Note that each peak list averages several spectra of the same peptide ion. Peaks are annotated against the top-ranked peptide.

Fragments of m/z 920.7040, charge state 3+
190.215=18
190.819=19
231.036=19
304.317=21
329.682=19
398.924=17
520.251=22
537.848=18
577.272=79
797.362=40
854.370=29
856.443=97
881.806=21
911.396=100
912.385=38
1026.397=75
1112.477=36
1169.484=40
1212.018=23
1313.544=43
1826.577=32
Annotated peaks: 520.251 is y(6)+ | 577.272 is y(7)+ | 797.362 is y(9)+ | 854.370 is y(10)+ | 911.396 is y(11)+ | 1112.477 is y(14)+ | 1169.484 is y(15)+ | 1313.544 is y(17)+ | 1026.397 is b(14)+ | 912.385 is y(11)+ isotope
Matches:
  GGSGGGHSGGSGGNYGGGSGSGGGSGGGYGGGSGSR | 90%
Modified residues: none | Calculated monoisotopic mass: 2759.0901 Da | Share of listed intensity explained: 62% | Bond coverage: 9 of 35

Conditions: The sample was prepared from Escherichia coli. Precursors were fragmented using HCD.